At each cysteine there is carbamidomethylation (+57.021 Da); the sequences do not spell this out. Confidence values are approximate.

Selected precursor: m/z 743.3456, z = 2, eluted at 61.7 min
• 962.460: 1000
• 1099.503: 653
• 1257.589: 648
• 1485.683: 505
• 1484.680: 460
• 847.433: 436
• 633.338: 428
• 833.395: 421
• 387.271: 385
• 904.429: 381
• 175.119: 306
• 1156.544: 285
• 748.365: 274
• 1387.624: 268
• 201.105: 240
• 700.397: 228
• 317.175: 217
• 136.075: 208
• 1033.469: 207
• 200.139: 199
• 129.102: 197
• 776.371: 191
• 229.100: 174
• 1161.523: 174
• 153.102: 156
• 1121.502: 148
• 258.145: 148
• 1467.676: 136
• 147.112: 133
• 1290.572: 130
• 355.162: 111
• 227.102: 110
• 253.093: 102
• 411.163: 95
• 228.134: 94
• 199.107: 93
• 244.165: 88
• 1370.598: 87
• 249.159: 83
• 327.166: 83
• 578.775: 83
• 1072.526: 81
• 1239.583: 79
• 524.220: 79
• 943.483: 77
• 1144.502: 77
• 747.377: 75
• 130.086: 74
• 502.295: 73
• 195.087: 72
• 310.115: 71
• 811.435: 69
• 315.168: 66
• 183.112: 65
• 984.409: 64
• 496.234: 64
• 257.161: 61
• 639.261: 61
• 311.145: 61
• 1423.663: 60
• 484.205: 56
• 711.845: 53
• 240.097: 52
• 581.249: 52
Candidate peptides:
1. PMTGHDVDMDLVR (prob. 99%)
Modifications: none | Formula: C61H100N18O21S2 | Theoretical neutral mass: 1484.6752 Da | Precursor mass error: +1.0 ppm | Bond coverage: 9 of 12 | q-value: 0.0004
Fragment matches:
y8: 962.46
y11: 1257.59
prec: 1485.68
y7: 847.43
y5: 633.34
y3: 387.27
y1: 175.12
y10: 1156.54
y6: 748.37
a2: 201.11
b2: 229.10
internal HD: 253.09
internal TGHD: 411.16
y10^2+: 578.78
y11-H2O: 1239.58
y4: 502.30
internal GH: 195.09
internal GHD: 310.12
y2-NH3: 257.16
b6: 639.26

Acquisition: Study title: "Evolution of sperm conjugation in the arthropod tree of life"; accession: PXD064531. The sample: organism: Cuerna striata; material: spermatostyles (pooled from several males); extract: SDS-PAGE gel slice, in-gel tryptic digest; fraction: gel slice 3. The digest was prepared with trypsin. The data come from Orbitrap Fusion Lumos.